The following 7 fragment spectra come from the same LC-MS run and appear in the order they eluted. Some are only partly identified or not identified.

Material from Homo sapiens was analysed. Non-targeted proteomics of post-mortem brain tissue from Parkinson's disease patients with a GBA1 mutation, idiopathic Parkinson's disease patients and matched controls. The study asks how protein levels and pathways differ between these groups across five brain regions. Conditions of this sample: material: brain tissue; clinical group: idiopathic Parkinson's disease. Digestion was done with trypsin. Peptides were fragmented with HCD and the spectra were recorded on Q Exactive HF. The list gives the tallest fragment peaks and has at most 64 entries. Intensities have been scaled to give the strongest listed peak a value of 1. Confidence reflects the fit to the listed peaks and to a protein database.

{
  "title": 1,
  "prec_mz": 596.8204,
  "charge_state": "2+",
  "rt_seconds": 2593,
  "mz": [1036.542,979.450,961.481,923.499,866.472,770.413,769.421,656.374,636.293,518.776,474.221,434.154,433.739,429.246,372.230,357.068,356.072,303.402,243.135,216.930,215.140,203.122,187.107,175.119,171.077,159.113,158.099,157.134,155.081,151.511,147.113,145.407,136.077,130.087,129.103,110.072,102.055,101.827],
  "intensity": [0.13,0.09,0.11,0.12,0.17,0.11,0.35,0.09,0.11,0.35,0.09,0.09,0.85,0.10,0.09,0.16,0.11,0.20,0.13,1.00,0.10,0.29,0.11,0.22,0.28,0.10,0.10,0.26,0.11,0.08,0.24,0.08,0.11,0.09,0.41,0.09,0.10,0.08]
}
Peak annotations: no assignments
Potential peptides: unidentified

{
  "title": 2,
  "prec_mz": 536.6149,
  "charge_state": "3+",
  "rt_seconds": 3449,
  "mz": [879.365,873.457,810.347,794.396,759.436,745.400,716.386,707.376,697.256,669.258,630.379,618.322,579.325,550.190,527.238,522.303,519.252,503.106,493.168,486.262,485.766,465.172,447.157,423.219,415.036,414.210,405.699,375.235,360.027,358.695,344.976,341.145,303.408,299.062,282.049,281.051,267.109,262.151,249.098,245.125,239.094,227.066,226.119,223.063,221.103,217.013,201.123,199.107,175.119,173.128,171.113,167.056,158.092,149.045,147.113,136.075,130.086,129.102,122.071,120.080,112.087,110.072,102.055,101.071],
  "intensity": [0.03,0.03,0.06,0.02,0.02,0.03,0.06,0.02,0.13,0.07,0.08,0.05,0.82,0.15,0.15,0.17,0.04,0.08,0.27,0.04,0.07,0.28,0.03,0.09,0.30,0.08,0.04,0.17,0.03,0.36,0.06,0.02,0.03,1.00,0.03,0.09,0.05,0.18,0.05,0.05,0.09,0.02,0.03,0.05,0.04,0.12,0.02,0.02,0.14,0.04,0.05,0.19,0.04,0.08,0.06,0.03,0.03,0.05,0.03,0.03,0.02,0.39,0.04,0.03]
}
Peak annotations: y1 at 175.119 | y4 at 519.252 | y5 at 618.322 | b7 at 794.396 | y1-17 at 158.092 | imm E at 102.055 | imm H at 110.072 | imm R-17 at 112.087 | imm F at 120.080
Potential peptides:
#1 TTVHHAFPVVTENR [tentative, 55%]

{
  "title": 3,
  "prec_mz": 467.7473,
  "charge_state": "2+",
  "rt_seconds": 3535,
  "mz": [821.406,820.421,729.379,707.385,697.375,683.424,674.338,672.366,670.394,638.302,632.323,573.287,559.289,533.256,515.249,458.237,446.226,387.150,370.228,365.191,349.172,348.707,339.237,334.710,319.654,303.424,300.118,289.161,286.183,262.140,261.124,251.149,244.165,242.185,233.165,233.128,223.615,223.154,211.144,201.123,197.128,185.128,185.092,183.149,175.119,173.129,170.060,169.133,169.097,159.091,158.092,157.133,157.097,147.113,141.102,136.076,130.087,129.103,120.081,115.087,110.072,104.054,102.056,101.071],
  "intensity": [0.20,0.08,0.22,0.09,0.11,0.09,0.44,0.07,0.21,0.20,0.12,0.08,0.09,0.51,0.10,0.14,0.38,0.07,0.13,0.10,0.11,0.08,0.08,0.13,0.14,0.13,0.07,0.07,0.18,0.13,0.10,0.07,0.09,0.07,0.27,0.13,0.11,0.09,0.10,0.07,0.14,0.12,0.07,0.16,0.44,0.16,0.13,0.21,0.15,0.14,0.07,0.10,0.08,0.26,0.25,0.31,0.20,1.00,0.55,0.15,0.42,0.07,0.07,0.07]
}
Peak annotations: no assignments
Potential peptides: not identified
Some peaks fit a peptide that may have been co-isolated: APLKPYPVSPSDK (3+), giving y1 at 147.113 | b2 at 169.097 | y2 at 262.140 | y3 at 349.172 | y4 at 446.226 | y5 at 533.256 | y6 at 632.323 | b6 at 670.394 | y7 at 729.379

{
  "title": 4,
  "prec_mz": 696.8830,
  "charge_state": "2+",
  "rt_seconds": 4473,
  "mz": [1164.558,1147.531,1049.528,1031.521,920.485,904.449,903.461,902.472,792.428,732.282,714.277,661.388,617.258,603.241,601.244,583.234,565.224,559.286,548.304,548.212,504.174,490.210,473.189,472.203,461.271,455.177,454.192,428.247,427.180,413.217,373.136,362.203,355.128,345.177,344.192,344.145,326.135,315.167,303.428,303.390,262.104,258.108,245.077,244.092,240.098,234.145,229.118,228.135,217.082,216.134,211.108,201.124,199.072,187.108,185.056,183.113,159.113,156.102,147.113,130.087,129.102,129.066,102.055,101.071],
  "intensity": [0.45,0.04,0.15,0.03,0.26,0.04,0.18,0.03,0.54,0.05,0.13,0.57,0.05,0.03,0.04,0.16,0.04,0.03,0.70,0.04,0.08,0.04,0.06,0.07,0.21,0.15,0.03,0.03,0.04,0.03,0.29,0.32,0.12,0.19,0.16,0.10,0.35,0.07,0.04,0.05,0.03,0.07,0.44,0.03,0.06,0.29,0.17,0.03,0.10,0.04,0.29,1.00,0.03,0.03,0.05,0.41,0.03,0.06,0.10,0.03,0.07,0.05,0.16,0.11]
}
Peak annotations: no assignments
Potential peptides: none found
Some peaks fit a peptide that may have been co-isolated: EVDEQMLSVQSK (2+), giving y1 at 147.113 | b2 at 229.118 | y2 at 234.145 | b3 at 344.145 | y3 at 362.203 | y4 at 461.271 | b4 at 473.189 | y5 at 548.304 | b5 at 601.244 | y6 at 661.388 | b6 at 732.282 | y7 at 792.428 | y8 at 920.485 | y9 at 1049.528 | y10 at 1164.558

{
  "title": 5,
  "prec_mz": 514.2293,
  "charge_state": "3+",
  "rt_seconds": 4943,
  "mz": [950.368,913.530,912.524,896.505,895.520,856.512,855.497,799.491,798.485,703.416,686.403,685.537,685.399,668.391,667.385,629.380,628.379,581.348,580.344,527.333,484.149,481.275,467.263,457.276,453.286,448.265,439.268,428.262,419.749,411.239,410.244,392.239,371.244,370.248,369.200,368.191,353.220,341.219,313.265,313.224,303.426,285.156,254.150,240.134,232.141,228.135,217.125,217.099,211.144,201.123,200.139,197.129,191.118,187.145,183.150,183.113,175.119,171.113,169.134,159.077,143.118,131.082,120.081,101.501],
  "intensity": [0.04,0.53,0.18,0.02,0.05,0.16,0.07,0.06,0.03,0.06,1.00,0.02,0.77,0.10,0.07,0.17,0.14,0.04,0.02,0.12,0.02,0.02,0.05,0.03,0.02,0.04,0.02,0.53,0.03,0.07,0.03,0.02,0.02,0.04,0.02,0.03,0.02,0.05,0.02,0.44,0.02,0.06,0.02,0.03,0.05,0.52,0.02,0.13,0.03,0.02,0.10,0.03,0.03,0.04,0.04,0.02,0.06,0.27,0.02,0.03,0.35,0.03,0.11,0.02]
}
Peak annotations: no assignments
Potential peptides: no reliable match

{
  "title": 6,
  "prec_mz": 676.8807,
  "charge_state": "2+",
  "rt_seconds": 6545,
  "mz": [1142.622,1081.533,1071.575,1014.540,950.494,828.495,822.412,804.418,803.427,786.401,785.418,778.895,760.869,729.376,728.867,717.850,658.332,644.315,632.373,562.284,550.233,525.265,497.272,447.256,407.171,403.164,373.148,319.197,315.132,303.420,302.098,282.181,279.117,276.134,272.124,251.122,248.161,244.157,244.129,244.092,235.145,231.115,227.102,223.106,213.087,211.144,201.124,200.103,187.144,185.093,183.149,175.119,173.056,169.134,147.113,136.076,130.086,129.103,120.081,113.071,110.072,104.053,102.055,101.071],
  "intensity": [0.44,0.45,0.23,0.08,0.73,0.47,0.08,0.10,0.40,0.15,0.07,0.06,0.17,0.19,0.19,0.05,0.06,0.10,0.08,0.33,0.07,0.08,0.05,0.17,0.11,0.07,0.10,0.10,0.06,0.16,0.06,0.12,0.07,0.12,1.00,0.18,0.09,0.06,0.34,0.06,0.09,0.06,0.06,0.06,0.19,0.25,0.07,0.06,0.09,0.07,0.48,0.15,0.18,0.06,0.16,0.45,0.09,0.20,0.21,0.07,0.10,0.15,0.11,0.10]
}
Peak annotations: no assignments
Potential peptides: no reliable match
Some peaks fit a peptide that may have been co-isolated: DGVMFQIDQATK (2+), giving y1 at 147.113 | b2 at 173.056 | y2 at 248.161 | b3 at 272.124 | y3 at 319.197 | b4 at 403.164 | y4 at 447.256 | b5 at 550.233 | y5 at 562.284 | y7 at 803.427 | y8 at 950.494 | y9 at 1081.533

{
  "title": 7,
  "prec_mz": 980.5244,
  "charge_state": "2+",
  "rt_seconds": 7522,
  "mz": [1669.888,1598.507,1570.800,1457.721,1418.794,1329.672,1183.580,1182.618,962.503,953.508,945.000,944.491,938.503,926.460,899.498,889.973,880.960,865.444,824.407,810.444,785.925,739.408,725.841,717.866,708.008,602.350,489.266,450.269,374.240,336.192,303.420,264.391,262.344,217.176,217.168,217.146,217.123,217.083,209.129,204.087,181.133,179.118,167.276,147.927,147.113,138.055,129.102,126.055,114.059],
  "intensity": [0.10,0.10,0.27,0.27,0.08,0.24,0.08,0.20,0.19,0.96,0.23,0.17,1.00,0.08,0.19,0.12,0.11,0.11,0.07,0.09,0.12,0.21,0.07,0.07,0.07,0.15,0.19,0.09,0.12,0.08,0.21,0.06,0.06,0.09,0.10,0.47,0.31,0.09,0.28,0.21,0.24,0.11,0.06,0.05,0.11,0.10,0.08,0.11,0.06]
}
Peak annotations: no assignments
Potential peptides: unassigned